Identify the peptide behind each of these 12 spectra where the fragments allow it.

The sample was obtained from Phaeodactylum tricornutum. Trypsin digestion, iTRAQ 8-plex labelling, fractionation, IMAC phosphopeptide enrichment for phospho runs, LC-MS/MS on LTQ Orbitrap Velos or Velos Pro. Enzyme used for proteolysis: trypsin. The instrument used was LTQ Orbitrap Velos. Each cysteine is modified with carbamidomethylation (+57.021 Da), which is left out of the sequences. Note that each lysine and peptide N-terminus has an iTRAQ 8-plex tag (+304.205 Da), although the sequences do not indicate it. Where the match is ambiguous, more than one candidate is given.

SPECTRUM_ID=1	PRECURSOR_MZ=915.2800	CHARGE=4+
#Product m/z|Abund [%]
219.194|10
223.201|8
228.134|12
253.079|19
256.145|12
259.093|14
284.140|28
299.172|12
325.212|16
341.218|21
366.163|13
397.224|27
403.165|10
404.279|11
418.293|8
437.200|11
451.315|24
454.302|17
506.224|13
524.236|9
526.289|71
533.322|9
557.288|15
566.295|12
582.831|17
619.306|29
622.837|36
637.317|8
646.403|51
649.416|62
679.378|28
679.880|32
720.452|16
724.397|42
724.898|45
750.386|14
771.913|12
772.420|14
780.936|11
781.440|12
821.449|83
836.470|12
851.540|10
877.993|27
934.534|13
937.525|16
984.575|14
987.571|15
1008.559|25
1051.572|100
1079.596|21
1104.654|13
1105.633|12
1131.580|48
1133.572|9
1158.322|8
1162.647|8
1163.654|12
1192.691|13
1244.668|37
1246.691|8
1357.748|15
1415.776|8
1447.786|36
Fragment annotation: 451.315 y1 +K; 649.416 y3 +PT; 325.212 y3++; 720.452 y4 +A; 1051.572 y7 +PSM(+15.99); 526.289 y7++; 582.831 y8++ +L; 1447.786 y10 +PW; 724.397 y10++; 780.936 y11++ +I; 781.440 y26++++; 404.279 b1 +V; 533.322 b2 +E; 646.403 b3 +I; 1131.580 b8; 1244.668 b9 +I; 1357.748 b10 +L; 987.571 y7-CH4SO; 772.420 y11-NH3++; 228.134 internal QV; 256.145 internal PW-CO; 284.140 internal PW; 299.172 internal LGQ; 341.218 internal QVL; 397.224 internal IPW; 403.165 internal PSM(+15.99)A; 454.302 internal QVLL; 724.898 y10++ isotope
Interpretation: VEIPDGSEILGQVLLVQIPWLPSM(+15.99)APTK selected as M+3
Confidence: 85%
Next best: other, probability 15%
Formula: C154[13C]14H276N38[15N]2O47S; Calculated mass: 3654.0568 Da; Share of listed intensity explained: 57%; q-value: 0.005; Protein's organism: Phaeodactylum tricornutum; Observed mass: 3657.091 Da (M+3 peak)

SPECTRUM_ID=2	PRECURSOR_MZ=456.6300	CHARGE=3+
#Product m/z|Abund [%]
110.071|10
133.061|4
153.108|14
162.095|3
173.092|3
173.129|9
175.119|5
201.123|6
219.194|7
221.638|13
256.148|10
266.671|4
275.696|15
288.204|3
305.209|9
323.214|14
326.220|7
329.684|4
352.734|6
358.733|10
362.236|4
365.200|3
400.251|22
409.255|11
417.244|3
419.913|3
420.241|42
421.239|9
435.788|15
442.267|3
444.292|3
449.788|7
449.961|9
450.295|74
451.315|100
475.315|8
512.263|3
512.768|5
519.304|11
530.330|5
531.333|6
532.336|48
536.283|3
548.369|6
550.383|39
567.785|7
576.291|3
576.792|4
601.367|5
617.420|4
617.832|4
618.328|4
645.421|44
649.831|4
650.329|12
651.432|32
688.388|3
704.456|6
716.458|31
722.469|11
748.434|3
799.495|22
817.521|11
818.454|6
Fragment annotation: 451.315 y1 +K; 550.383 y2 +V; 275.696 y2++; 651.432 y3 +T; 326.220 y3++; 722.469 y4 +A; 362.236 b1 +G; 475.315 b2 +I; 532.336 b3 +G; 645.421 b4 +L; 716.458 b5 +A; 704.456 y4-H2O; 352.734 y4-H2O++; 799.495 b6-H2O; 450.295 p-H2O+++; 173.092 internal AT; 173.129 internal TV-CO; 201.123 internal TV; 305.209 tag ion
Interpretation: GIGLATVK selected as M+1
Confidence: 99%
Formula: C48[13C]14H111N15[15N]2O16; Calculated mass: 1365.8805 Da; Share of listed intensity explained: 58%; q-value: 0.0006; Protein's organism: Phaeodactylum tricornutum; Observed mass: 1366.868 Da (M+1 peak)

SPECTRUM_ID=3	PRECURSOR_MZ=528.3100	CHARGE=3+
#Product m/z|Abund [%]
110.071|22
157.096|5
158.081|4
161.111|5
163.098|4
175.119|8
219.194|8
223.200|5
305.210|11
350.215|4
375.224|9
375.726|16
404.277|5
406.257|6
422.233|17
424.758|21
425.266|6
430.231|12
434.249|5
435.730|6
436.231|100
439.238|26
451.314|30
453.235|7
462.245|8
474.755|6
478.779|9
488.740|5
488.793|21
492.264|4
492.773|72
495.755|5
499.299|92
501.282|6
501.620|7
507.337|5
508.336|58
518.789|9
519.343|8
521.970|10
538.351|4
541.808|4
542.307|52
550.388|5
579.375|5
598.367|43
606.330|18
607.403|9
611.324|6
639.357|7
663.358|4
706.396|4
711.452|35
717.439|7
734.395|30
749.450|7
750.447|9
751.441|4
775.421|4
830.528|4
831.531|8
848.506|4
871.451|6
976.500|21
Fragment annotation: 175.119 y1 +R; 499.299 y5; 598.367 y6 +V; 711.452 y7 +L; 848.506 y8 +H; 424.758 y8++; 488.793 y10++ +GA; 404.277 b1 +V; 606.330 b3 +SD; 663.358 b4 +G; 734.395 b5 +A; 871.451 b6 +H; 436.231 b6++; 492.773 b7++ +L; 542.307 b8++ +V; 521.970 p-H2O+++; 157.096 internal VG; 350.215 internal HLV; 110.071 Imm-H; 305.210 tag ion
Interpretation: VSDGAHLVPVGAR selected as M+1
Confidence: 99%
Formula: C62[13C]7H116N21[15N]O20; Calculated mass: 1580.8941 Da; Share of listed intensity explained: 58%; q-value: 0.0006; Protein's organism: Phaeodactylum tricornutum; Observed mass: 1581.908 Da (M+1 peak)

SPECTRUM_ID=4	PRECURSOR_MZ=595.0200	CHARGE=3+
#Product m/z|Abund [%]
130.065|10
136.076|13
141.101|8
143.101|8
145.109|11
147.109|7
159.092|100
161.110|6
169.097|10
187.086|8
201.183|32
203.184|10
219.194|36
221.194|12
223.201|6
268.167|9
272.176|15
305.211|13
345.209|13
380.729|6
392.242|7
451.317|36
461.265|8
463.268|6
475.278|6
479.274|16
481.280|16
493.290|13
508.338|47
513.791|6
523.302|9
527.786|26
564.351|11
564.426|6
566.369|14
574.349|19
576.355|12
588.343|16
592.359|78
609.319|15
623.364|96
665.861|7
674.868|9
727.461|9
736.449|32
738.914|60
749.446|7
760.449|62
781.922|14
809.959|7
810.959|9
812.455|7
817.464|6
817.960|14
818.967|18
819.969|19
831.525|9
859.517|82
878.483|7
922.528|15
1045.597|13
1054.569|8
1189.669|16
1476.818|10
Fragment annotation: 451.317 y1 +K; 508.338 y2 +G; 623.364 y3 +D; 736.449 y4 +I; 922.528 y5 +W; 493.290 b2 +TS; 592.359 b3 +V; 760.449 b5 +PA; 859.517 b6 +V; 1045.597 b7 +W; 475.278 b2-H2O; 574.349 b3-H2O; 831.525 a6; 588.343 p-H2O+++; 141.101 internal PA-CO; 169.097 internal PA; 268.167 internal VPA; 159.092 Imm-W; 305.211 tag ion
Interpretation: TSVPAVWIDGK selected as M+2
Confidence: 98%
Formula: C68[13C]14H133N19[15N]2O22; Calculated mass: 1780.0344 Da; Share of listed intensity explained: 54%; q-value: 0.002; Protein's organism: Phaeodactylum tricornutum; Observed mass: 1782.038 Da (M+2 peak)

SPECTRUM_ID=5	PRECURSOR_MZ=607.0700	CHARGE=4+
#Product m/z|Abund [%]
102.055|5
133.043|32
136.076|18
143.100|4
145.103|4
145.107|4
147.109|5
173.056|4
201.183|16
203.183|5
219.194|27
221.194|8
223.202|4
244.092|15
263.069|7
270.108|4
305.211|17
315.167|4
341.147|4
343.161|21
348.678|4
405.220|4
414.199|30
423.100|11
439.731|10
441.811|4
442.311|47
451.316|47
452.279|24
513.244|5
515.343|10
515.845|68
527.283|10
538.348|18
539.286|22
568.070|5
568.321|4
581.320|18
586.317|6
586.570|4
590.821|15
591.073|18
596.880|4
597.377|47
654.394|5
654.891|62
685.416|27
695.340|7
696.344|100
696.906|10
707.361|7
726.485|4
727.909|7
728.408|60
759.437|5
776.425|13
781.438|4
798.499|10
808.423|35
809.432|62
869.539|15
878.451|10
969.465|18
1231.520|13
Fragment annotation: 451.316 y1 +K; 442.311 y2++ +K; 515.845 y3++ +F; 597.377 y4++ +Y; 654.891 y5++ +D; 728.408 y6++ +M(+15.99); 808.423 y7++ +C; 539.286 y7+++; 452.279 b1 +F; 581.320 b2 +E; 696.344 b3 +D; 809.432 b4 +L; 969.465 b5 +C; 1231.520 b7 +M(+15.99)D; 776.425 y7-CH4SO++; 781.438 a4; 590.821 p-CH4SO++++; 263.069 internal M(+15.99)D; 423.100 internal CM(+15.99)D; 102.055 Imm-E; 133.043 Imm-C(cam); 136.076 Imm-Y; 305.211 tag ion; 591.073 p-CH4SO++++ isotope
Interpretation: FEDLCM(+15.99)DYFKK selected as M+1
Confidence: 99%
Formula: C89[13C]21H170N23[15N]3O30S2; Calculated mass: 2423.2633 Da; Share of listed intensity explained: 68%; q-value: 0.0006; Protein's organism: Phaeodactylum tricornutum; Observed mass: 2424.251 Da (M+1 peak)

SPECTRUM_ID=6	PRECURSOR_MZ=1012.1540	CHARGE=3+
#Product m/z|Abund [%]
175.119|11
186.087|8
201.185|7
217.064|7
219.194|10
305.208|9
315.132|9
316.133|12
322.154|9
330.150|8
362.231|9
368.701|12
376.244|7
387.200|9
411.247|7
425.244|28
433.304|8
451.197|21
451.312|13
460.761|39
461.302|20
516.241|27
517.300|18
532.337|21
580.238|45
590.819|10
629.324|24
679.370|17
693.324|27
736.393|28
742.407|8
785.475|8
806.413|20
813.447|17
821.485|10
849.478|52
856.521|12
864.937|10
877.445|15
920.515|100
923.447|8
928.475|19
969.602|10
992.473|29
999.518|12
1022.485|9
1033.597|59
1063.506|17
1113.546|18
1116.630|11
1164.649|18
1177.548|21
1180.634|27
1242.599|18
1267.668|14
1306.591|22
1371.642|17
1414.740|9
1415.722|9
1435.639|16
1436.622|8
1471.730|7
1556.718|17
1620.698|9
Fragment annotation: 175.119 y1 +R; 322.154 y2 +M(+15.99); 451.197 y3 +E; 580.238 y4 +E; 693.324 y5 +I; 806.413 y6 +L; 877.445 y7 +A; 992.473 y8 +D; 1063.506 y9 +A; 1177.548 y10 +N; 1306.591 y11 +E; 1435.639 y12 +E; 1620.698 y14 +GQ; 362.231 b1 +G; 461.302 b2 +V; 532.337 b3 +A; 1180.634 b9; 1267.668 b10 +S; 1414.740 b11 +F; 387.200 y3-CH4SO; 516.241 y4-CH4SO; 629.324 y5-CH4SO; 742.407 y6-CH4SO; 813.447 y7-CH4SO; 928.475 y8-CH4SO; 1113.546 y10-CH4SO; 1242.599 y11-CH4SO; 1371.642 y12-CH4SO; 1556.718 y14-CH4SO; 433.304 a2; 315.132 internal GQE
Interpretation: GVAM(+31.99)GLALMSFGQEENADALIEEM(+15.99)R
Confidence: 60%
Next best: GVAMGLALM(+31.99)SFGQEENADALIEEM(+15.99)R, probability 25%
The site of the modification is ambiguous.
Protein's organism: Phaeodactylum tricornutum; Observed mass: 3033.440 Da

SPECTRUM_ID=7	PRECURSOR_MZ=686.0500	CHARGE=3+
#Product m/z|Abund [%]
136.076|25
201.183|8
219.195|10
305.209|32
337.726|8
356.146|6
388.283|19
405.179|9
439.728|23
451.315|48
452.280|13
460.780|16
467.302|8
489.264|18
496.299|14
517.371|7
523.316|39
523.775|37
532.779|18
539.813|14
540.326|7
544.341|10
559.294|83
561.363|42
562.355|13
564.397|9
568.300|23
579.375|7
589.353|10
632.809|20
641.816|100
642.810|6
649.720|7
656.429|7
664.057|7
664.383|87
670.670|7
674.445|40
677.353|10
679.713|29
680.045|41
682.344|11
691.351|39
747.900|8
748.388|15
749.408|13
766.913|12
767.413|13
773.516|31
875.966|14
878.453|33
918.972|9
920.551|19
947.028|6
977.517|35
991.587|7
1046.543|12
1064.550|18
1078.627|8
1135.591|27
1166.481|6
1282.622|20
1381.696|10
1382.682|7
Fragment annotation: 451.315 y1 +K; 562.355 y2 +Q(-17.03); 767.413 y11++; 452.280 b1 +F; 523.316 b2 +A; 749.408 b4 +PE; 878.453 b5 +E; 977.517 b6 +V; 1064.550 b7 +S; 1135.591 b8 +A; 1282.622 b9 +M(+15.99); 1381.696 b10 +V; 544.341 y2-H2O; 1046.543 b7-H2O; 680.045 p-H2O+++; 356.146 internal PEE; 405.179 internal VSAM(+15.99); 305.209 tag ion
Interpretation: FAPEEVSAM(+15.99)VLQ(-17.03)K
Confidence: 65%
Next best: other, probability 35%
Observed mass: 2055.128 Da

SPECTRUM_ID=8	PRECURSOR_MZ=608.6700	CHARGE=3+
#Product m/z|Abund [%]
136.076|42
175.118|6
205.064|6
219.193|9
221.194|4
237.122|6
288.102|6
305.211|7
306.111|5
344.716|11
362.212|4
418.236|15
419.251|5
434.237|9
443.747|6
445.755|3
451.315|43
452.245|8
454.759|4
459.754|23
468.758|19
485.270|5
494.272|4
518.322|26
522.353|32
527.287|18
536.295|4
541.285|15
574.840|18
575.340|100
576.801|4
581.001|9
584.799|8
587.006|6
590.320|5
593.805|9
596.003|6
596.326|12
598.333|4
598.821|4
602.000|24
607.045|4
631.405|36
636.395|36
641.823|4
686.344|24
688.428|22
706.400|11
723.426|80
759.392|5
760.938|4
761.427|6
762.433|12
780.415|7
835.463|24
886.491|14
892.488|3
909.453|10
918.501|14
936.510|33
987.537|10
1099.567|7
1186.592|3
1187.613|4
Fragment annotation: 451.315 y1 +K; 522.353 y2 +A; 636.395 y3 +N; 723.426 y4 +S; 362.212 y4++; 886.491 y5 +Y; 443.747 y5++; 987.537 y6 +T; 494.272 y6++; 419.251 b2 +GG; 518.322 b3 +V; 631.405 b4 +I; 688.428 b5 +G; 835.463 b6 +M(+15.99); 936.510 b7 +T; 1099.567 b8 +Y; 1186.592 b9 +S; 706.400 y4-NH3; 485.270 y6-H2O++; 918.501 b7-H2O; 602.000 p-H2O+++; 205.064 internal GM(+15.99); 288.102 internal GM(+15.99)T-H2O; 306.111 internal GM(+15.99)T; 136.076 Imm-Y; 305.211 tag ion
Interpretation: GGVIGM(+15.99)TYSNAK selected as M+2
Confidence: 99%
Formula: C65[13C]14H132N20[15N]2O24S; Calculated mass: 1820.9916 Da; Share of listed intensity explained: 54%; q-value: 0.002; Protein's organism: Phaeodactylum tricornutum; Observed mass: 1822.988 Da (M+2 peak)

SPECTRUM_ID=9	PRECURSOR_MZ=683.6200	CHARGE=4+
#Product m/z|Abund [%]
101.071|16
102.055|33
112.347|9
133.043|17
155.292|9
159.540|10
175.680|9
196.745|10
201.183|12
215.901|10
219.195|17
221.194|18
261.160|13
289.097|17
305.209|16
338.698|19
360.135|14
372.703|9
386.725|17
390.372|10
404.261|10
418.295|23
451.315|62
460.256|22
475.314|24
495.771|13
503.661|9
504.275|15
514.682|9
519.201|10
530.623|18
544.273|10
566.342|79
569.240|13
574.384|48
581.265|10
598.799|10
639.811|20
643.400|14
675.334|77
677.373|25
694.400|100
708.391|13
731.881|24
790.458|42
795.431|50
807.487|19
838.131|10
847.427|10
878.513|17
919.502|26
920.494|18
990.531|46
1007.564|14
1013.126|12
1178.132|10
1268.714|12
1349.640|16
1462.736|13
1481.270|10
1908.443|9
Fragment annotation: 451.315 y1 +K; 566.342 y2 +D; 694.400 y3 +Q; 807.487 y4 +I; 878.513 y5 +A; 1007.564 y6 +E; 418.295 b1 +L; 475.314 b2 +G; 574.384 b3 +V; 790.458 b5 +SE; 919.502 b6 +E; 990.531 b7 +A; 1462.736 b11; 677.373 y3-NH3; 338.698 y3-H2O++; 495.771 y6-NH3++; 643.400 b4-H2O; 261.160 internal LF; 289.097 internal CQ; 460.256 internal QALF; 101.071 Imm-Q; 102.055 Imm-E; 133.043 Imm-C(cam); 305.209 tag ion
Interpretation: LGVSEEACQALFLEAIQDK selected as M+2
Confidence: 99%
Formula: C106[13C]14H197N29[15N]2O38S; Calculated mass: 2728.4567 Da; Share of listed intensity explained: 56%; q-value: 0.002; Protein's organism: Phaeodactylum tricornutum; Observed mass: 2730.451 Da (M+2 peak)

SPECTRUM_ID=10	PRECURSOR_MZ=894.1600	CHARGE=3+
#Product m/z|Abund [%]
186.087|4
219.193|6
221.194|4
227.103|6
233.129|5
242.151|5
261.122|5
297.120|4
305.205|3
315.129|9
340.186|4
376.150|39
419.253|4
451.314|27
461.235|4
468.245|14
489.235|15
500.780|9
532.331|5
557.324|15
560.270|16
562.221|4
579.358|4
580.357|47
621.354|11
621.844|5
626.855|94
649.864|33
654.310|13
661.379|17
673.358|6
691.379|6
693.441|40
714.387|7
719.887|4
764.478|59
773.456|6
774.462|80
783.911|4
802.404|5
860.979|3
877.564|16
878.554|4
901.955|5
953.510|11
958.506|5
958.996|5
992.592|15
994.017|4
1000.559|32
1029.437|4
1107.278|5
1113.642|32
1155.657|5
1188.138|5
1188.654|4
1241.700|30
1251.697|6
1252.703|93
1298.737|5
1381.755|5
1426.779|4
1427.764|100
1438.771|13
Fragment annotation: 451.314 y1 +K; 580.357 y2 +E; 693.441 y3 +I; 764.478 y4 +A; 877.564 y5 +I; 992.592 y6 +D; 1155.657 y7 +Y; 1252.703 y8 +P; 626.855 y8++; 1381.755 y9 +E; 691.379 y9++; 1438.771 y10 +G; 719.887 y10++; 783.911 y11++ +Q; 953.510 y14++ +PEL; 419.253 b1 +N; 532.331 b2 +I; 661.379 b3 +E; 774.462 b4 +L; 1000.559 b6 +PE; 1113.642 b7 +L; 1241.700 b8 +Q; 1298.737 b9 +G; 1427.764 b10 +E; 186.087 internal QG; 227.103 internal PE; 233.129 internal PY-CO; 242.151 internal LQ; 261.122 internal PY; 297.120 internal QGE-H2O; 315.129 internal QGE; 340.186 internal ELP; 376.150 internal PYD; 468.245 internal PELQ; 489.235 internal PYDI; 560.270 internal PYDIA; 654.310 internal PELQGE
Interpretation: NIELPELQGEPYDIAIEK selected as M+1
Confidence: 99%
Formula: C107[13C]14H195N27[15N]2O38; Calculated mass: 2678.4628 Da; Share of listed intensity explained: 83%; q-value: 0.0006; Protein's organism: Phaeodactylum tricornutum; Observed mass: 2679.458 Da (M+1 peak)

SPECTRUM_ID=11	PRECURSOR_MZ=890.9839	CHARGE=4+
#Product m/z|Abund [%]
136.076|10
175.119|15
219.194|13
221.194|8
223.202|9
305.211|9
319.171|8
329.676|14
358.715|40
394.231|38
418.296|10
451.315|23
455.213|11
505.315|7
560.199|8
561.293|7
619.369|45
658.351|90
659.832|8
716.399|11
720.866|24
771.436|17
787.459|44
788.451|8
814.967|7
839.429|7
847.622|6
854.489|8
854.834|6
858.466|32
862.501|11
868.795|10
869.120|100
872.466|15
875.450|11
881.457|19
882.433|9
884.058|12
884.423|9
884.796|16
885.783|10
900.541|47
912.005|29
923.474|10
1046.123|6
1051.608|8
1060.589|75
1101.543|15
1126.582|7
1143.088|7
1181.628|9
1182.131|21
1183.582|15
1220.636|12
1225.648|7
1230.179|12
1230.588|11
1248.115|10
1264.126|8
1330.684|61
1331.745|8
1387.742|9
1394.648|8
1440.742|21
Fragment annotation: 175.119 y1 +R; 319.171 y3 +SG; 561.293 y5 +LE; 658.351 y6 +P; 329.676 y6++; 771.436 y7 +L; 858.466 y8 +S; 1101.543 y10 +DQ; 1230.588 y11 +E; 1440.742 y13 +PL; 720.866 y13++; 1330.684 y21++; 619.369 b3 +SIN; 787.459 b5 +PA; 900.541 b6 +I; 854.489 b10++; 912.005 b11++ +D; 1060.589 b14++ +PSL; 1230.179 b17++ +PLE; 455.213 internal PLED; 923.474 internal PYDKD; 136.076 Imm-Y; 305.211 tag ion
Interpretation: SINPAIPYDKDPSLPLEDQSLPLESGR selected as M+1
Confidence: 99%
Formula: C144[13C]14H255N39[15N]2O51; Calculated mass: 3558.9031 Da; Share of listed intensity explained: 52%; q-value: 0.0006; Protein's organism: Phaeodactylum tricornutum; Observed mass: 3559.906 Da (M+1 peak)

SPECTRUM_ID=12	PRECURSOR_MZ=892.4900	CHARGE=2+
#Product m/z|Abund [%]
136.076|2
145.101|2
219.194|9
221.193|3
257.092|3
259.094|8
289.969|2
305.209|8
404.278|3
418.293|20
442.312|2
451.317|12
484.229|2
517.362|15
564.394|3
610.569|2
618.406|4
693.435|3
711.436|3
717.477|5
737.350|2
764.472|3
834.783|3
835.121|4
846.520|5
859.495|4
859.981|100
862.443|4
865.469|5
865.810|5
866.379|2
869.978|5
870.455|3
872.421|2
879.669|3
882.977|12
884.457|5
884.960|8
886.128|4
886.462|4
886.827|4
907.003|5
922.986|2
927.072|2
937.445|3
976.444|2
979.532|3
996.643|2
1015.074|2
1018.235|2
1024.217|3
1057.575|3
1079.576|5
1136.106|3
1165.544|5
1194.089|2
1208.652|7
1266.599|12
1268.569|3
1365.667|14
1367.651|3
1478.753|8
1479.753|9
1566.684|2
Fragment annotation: 737.350 y7; 937.445 y9 +AE; 1165.544 y11 +VE; 1266.599 y12 +T; 1365.667 y13 +V; 418.293 b1 +L; 517.362 b2 +V; 618.406 b3 +T; 717.477 b4 +V; 846.520 b5 +E; 859.981 p-CH4SO++; 882.977 p-H2O++; 305.209 tag ion
Interpretation: LVTVEAEAM(+15.99)SISGR selected as M+1
Confidence: 65%
Next best: other, probability 35%
Observed mass: 1782.965 Da (M+1 peak)